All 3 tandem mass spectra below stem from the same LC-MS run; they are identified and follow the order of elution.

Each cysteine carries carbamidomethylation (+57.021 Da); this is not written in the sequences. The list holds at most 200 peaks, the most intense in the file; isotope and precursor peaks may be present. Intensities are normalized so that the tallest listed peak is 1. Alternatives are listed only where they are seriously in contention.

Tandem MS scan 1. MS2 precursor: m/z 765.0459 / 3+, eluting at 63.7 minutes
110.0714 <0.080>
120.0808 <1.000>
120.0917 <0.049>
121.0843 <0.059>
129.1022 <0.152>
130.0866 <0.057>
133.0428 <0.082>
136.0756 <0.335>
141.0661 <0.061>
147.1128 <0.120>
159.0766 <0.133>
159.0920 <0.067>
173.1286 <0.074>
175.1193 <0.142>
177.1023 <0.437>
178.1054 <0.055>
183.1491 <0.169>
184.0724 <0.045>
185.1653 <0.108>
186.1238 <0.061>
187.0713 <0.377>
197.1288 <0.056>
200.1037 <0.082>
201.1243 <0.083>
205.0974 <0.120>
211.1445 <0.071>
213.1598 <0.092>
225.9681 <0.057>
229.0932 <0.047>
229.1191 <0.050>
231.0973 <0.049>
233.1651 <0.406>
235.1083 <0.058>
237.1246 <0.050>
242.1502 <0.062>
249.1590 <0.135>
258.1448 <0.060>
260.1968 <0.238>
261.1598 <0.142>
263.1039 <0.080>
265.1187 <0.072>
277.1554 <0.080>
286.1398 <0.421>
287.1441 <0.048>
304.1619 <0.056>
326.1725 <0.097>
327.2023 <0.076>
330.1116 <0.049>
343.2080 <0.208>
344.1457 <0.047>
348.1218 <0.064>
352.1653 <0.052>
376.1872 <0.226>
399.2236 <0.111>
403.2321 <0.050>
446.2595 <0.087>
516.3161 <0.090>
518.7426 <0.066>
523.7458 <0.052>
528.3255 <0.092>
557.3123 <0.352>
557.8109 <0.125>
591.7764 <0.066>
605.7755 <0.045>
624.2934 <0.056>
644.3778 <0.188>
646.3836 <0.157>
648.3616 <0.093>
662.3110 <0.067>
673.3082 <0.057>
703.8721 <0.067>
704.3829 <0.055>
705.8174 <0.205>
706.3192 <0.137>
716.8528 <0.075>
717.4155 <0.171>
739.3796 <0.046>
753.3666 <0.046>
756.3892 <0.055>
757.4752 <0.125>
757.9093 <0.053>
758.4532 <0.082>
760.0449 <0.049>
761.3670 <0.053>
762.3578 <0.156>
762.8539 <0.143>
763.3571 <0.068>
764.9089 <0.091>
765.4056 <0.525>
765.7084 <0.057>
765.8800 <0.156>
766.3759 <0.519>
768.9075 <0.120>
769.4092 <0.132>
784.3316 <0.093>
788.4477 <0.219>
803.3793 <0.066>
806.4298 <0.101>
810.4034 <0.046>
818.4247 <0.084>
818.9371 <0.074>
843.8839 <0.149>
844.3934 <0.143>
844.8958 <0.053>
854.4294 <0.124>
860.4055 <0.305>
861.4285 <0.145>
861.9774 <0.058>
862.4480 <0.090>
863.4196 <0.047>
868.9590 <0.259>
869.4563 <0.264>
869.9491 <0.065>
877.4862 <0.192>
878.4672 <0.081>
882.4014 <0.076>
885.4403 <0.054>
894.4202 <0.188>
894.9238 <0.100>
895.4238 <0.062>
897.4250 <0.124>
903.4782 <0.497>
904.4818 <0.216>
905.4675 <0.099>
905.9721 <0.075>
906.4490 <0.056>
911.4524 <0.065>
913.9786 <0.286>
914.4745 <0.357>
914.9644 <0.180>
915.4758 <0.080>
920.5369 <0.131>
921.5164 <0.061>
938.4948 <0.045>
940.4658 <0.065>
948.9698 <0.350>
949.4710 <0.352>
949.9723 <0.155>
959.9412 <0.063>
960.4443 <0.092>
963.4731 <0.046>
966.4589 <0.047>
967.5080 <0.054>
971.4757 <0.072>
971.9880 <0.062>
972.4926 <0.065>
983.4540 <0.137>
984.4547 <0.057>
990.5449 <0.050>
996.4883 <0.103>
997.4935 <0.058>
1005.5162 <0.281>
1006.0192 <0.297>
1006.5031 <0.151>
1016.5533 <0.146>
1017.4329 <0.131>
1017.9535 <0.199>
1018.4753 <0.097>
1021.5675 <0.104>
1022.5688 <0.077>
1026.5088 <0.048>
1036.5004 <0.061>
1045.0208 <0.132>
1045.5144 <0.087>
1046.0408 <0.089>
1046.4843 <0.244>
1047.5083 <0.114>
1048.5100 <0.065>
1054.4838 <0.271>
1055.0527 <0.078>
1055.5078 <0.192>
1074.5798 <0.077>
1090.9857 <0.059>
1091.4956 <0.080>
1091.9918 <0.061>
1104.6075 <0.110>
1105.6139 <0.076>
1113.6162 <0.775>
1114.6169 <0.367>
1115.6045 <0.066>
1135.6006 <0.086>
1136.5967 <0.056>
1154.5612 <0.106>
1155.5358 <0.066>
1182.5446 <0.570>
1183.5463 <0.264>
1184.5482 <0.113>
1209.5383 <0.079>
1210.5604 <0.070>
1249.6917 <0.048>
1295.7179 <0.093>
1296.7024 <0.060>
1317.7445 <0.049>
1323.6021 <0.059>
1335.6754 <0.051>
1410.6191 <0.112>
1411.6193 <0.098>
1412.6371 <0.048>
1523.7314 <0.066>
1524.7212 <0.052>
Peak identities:
175.1193	y1 +R
304.1619	y2 +E
403.2321	y3 +V
516.3161	y4 +L
644.3778	y5 +Q
920.5369	y7 +YL
1021.5675	y8 +T
757.9093	y12 2+
913.9786	y15 2+ +PNT
971.4757	y16 2+ +D
1045.0208	y17 2+ +F
205.0974	b2 +GF
352.1653	b3 +F
905.4675	y15-NH3 2+
1036.5004	y17-NH3 2+
177.1023	a2
110.0714	imm. H
120.0808	imm. F
136.0756	imm. Y
121.0843	imm. F iso1
178.1054	a2 iso1
905.9721	y15-NH3 2+ iso1
914.4745	y15 2+ iso1
1022.5688	y8 iso1
1045.5144	y17 2+ iso1
Peptide call: GFFDPNTHENLTYLQLVER
Est. probability: 0.90
Next best: none
Modifications: none

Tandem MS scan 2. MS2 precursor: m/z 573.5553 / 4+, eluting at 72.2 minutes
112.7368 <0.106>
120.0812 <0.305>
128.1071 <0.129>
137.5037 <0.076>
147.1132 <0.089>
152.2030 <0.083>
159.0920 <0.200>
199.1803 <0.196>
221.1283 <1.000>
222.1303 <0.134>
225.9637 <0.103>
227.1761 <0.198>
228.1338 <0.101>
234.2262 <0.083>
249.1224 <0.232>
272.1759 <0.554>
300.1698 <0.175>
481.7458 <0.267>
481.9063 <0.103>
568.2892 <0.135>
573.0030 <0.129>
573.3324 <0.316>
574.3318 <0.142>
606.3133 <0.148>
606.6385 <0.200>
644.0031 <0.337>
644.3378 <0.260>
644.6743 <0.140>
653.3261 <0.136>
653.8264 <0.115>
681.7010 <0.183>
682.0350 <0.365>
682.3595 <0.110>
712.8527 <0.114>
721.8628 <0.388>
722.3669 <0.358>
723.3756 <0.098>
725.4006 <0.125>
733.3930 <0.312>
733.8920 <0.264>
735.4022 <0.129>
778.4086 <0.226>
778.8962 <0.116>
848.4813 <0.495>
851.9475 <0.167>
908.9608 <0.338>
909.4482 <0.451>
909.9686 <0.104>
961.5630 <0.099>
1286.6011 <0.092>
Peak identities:
481.7458	y8 2+
653.3261	y11 2+ +TLE
721.8628	y12 2+ +H
778.4086	y13 2+ +I
851.9475	y14 2+ +F
568.2892	y14 3+
908.9608	y15 2+ +N
606.3133	y15 3+
644.0031	y16 3+ +I
681.7010	y17 3+ +L
249.1224	b2 +TF
712.8527	y12-H2O 2+
221.1283	a2
199.1803	int LI-CO
227.1761	int LI
228.1338	int IN
120.0812	imm. F
222.1303	a2 iso1
644.3378	y16 3+ iso1
644.6743	y16 3+ iso2
653.8264	y11 2+ iso1
682.0350	y17 3+ iso1
722.3669	y12 2+ iso1
Peptide call: TFLINFIHTLESRPDFNAR
Est. probability: 0.90
Next best: none
Modifications: none

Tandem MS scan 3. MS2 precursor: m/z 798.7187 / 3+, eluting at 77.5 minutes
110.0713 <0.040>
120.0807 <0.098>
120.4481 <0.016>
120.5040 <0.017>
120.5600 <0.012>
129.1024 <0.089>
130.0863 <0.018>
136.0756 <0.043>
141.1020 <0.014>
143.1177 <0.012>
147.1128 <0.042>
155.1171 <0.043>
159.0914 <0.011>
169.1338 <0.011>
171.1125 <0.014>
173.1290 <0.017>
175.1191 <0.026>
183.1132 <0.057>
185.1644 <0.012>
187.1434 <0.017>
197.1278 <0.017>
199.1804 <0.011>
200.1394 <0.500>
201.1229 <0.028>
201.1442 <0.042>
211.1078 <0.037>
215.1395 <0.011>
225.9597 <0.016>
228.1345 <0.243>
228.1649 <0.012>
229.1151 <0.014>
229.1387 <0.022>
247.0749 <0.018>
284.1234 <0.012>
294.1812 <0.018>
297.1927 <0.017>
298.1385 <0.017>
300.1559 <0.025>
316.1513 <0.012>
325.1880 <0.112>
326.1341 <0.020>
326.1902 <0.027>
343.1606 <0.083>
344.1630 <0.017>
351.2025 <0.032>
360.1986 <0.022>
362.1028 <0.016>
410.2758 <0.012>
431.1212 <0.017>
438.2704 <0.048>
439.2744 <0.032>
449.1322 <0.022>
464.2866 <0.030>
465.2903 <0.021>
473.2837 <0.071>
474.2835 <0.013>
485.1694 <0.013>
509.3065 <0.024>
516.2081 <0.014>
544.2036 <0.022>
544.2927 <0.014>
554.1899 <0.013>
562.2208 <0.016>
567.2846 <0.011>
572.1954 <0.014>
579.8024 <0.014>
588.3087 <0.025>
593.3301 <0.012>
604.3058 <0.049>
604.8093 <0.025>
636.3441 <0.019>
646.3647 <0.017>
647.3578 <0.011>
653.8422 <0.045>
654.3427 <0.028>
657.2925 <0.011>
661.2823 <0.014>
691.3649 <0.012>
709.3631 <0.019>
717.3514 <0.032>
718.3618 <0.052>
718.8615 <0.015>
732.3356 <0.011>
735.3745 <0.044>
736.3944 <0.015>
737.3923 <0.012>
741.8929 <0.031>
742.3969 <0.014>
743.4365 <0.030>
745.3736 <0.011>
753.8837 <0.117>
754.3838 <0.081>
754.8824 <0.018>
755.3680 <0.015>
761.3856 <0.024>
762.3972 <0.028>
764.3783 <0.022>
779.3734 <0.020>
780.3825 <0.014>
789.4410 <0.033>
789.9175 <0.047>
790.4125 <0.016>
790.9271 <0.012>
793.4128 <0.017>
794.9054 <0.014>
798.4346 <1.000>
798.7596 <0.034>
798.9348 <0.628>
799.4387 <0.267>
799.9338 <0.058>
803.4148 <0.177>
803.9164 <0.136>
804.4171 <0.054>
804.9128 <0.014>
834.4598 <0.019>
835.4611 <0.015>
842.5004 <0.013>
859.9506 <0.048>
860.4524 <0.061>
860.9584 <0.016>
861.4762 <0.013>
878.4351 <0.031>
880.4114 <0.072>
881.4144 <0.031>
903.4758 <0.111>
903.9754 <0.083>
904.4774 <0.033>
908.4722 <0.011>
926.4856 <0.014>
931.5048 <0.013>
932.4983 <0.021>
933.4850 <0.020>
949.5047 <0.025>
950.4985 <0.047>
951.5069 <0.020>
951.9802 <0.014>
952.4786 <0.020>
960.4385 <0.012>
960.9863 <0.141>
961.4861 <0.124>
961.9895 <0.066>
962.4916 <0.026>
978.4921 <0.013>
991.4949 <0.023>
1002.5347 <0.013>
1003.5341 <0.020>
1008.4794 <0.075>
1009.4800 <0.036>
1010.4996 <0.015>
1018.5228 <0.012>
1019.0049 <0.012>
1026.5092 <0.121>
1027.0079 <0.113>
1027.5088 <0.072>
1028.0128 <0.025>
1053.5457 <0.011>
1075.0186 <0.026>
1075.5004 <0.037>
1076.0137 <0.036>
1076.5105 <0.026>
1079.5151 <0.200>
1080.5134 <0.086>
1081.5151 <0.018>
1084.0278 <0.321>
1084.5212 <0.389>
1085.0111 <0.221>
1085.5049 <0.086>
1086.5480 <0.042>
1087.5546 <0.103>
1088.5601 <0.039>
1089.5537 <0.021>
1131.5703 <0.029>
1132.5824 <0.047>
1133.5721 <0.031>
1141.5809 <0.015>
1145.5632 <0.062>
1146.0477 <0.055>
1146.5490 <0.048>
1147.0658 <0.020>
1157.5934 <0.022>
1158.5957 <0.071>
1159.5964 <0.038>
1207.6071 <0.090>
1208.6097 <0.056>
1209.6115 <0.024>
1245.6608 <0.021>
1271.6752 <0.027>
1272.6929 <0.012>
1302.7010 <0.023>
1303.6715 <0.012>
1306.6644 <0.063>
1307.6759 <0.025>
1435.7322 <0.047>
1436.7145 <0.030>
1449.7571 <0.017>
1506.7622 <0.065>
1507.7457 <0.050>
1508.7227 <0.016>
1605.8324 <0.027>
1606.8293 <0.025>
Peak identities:
175.1191	y1 +R
360.1986	y3 +AN
473.2837	y4 +I
588.3087	y5 +D
717.3514	y6 +E
880.4114	y7 +Y
1008.4794	y8 +Q
1079.5151	y9 +A
1207.6071	y10 +K
604.3058	y10 2+
1306.6644	y11 +V
653.8422	y11 2+
1435.7322	y12 +E
718.3618	y12 2+
1506.7622	y13 +A
753.8837	y13 2+
1605.8324	y14 +V
803.4148	y14 2+
859.9506	y15 2+ +I
903.4758	y16 2+ +S
960.9863	y17 2+ +D
1026.5092	y18 2+ +M
1084.0278	y19 2+ +D
228.1345	b2 +NL
343.1606	b3 +D
709.3631	y12-H2O 2+
745.3736	y13-NH3 2+
794.9054	y14-NH3 2+
951.9802	y17-H2O 2+
952.4786	y17-NH3 2+
1075.0186	y19-H2O 2+
1075.5004	y19-NH3 2+
1131.5703	y20-H2O 2+
211.1078	b2-NH3
326.1341	b3-NH3
572.1954	b5-NH3
200.1394	a2
143.1177	int VA-CO
171.1125	int VA
173.1290	int SI-CO
183.1132	int SI-H2O
201.1229	int SI
247.0749	int DM
298.1385	int DSI-H2O
300.1559	int VAE
316.1513	int DSI
362.1028	int DMD
449.1322	int DMDS
136.0756	imm. Y
201.1442	a2 iso1
229.1387	b2 iso1
344.1630	b3 iso1
474.2835	y4 iso1
604.8093	y10 2+ iso1
654.3427	y11 2+ iso1
718.8615	y12 2+ iso1
754.3838	y13 2+ iso1
754.8824	y13 2+ iso2
803.9164	y14 2+ iso1
804.4171	y14 2+ iso2
804.9128	y14 2+ iso3
860.4524	y15 2+ iso1
860.9584	y15 2+ iso2
881.4144	y7 iso1
903.9754	y16 2+ iso1
904.4774	y16 2+ iso2
961.4861	y17 2+ iso1
961.9895	y17 2+ iso2
962.4916	y17 2+ iso3
1009.4800	y8 iso1
1027.0079	y18 2+ iso1
1027.5088	y18 2+ iso2
1028.0128	y18 2+ iso3
1080.5134	y9 iso1
1081.5151	y9 iso2
1084.5212	y19 2+ iso1
1208.6097	y10 iso1
1209.6115	y10 iso2
1307.6759	y11 iso1
1606.8293	y14 iso1
Peptide call: NLDMDSIVAEVKAQYEDIANR
Est. probability: 0.90
Next best: none
Modifications: none

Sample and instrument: The sample derives from Scophthalmus maximus. The sample: material: liver lipid droplets; time: 48 hours post-injection; treatment: PBS injection (control). Protease used: trypsin. Fragmentation: HCD; instrument: Q Exactive HF.